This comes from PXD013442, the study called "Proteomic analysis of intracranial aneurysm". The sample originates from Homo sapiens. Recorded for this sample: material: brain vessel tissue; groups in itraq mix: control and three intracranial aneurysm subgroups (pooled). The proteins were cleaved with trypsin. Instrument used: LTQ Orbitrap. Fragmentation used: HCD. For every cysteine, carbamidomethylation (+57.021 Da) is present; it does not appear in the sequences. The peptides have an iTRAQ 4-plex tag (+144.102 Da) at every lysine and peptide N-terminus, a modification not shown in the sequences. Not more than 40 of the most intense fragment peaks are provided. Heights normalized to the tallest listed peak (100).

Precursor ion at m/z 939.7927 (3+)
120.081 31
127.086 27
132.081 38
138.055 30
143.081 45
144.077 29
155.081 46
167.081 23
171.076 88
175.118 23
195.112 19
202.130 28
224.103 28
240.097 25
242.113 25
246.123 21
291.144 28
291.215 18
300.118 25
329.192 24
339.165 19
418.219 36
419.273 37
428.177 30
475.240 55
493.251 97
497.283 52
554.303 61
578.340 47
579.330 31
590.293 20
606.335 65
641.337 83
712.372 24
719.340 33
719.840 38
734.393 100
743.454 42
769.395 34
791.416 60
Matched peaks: 175.118 y1+ +R | 329.192 y3+ +GP | 497.283 y5+ +PA | 554.303 y6+ +G | 641.337 y7+ +S | 712.372 y8+ +A | 769.395 y9+ +G | 719.340 y16++ | 202.130 b1+ +G | 493.251 b4+ +FSG | 606.335 b5+ +L | 734.393 b6+ +Q | 791.416 b7+ +G | 418.219 b3-H2O+ | 475.240 b4-H2O+ | 578.340 a5+ | 127.086 int. GP-CO | 143.081 int. P[Oxidation]G-CO | 155.081 int. GP | 171.076 int. P[Oxidation]G | 195.112 int. PP | 224.103 int. PGS-H2O | 242.113 int. PGS | 300.118 int. P[Oxidation]GE | 339.165 int. PPGS | 428.177 int. P[Oxidation]GEQ | 120.081 immonium F | 719.840 y16++ isotope
Rank 1: GFSGLQGPPGPPGSP[Oxidation]GEQGPSGASGPAGPR
Confidence: less likely, 25%
Also possible: GFSGLQGPP[Oxidation]GPPGSPGEQGPSGASGPAGPR (less likely, 5%)